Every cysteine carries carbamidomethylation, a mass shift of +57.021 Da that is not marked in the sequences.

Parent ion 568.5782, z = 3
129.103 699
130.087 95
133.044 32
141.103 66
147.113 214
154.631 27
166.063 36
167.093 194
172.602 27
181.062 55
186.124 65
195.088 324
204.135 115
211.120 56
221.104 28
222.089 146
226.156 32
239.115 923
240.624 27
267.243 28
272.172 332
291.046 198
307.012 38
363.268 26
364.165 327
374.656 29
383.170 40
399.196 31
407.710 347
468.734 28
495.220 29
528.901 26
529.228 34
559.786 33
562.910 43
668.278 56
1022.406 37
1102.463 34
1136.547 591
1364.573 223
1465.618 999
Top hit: THTGERPNACTDCGK [90%]
Calculated monoisotopic mass: 1702.7152 Da | Share of listed intensity explained: 58% | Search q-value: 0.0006 | Source protein: Zinc finger protein 787 (Znf787, Q8BIF9)
Marked peaks: 129.10 -> y1-H2O, 130.09 -> y1-NH3, 133.04 -> Imm-C(cam), 147.11 -> y1, 186.12 -> y2-H2O, 204.14 -> y2, 211.12 -> a2, 221.10 -> b2-H2O, 239.12 -> b2, 364.17 -> y3, 562.91 -> precursor-NH3^3, 1022.41 -> y9, 1364.57 -> y12, 1465.62 -> y13

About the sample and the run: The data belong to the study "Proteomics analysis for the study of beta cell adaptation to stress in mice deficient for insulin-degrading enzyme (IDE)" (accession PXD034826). The specimen is from Mus musculus. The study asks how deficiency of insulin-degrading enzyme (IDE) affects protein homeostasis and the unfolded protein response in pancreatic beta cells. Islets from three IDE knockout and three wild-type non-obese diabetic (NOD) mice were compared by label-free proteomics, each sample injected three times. Experimental condition: strain: NOD; material: pancreatic islets. Digestion protease: trypsin. Instrument = timsTOF. Where isotope peaks gave a fragment's charge, it was converted to its singly charged m/z.